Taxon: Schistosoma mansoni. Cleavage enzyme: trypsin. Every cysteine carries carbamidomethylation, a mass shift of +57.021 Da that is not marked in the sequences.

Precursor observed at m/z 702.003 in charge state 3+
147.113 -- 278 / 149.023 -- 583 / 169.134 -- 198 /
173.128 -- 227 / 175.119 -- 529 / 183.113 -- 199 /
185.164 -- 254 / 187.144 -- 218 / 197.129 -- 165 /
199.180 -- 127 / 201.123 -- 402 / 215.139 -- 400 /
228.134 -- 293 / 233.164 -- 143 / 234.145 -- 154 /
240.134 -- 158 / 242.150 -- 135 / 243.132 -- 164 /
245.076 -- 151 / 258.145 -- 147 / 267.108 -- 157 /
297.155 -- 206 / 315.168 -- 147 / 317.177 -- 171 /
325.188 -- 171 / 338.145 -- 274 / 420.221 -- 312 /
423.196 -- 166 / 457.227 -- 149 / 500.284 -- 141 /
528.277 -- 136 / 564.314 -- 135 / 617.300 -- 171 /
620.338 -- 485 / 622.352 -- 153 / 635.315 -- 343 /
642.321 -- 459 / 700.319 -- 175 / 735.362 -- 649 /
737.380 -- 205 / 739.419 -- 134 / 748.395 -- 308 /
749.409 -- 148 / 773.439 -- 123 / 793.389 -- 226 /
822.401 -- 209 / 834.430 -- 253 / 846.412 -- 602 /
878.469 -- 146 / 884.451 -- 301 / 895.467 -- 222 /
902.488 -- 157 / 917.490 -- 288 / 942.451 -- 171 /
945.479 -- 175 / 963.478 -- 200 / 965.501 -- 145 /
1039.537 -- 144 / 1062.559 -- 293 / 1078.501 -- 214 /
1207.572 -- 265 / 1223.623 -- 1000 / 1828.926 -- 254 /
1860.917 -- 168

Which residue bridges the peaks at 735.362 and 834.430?
Observed difference: 99.068. Matching residue: valine (V). Residue mass: 99.068.

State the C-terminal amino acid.
Residue: arginine (R).

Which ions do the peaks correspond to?
175.119 [y1]; 240.134 [SIG-H2O internal]; 258.145 [SIG internal]; 267.108 [b2]; 338.145 [b3]; 420.221 [y4]; 617.300 [b6-H2O]; 620.338 [y6]; 635.315 [b6]; 735.362 [y7]; 748.395 [b7]; 834.430 [y8]; 895.467 [b8]; 963.478 [y9]; 1078.501 [y10]

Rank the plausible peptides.
- EHAPSIIFMDEVDSIGSTR 99%
Probable second peptide in the scan: INSIQTLLPALELCHQQK [z=3] - 147.113 [y1]; 228.134 [b2]; 315.168 [b3]; 700.319 [y5]; 942.451 [y7]; 1223.623 [y10]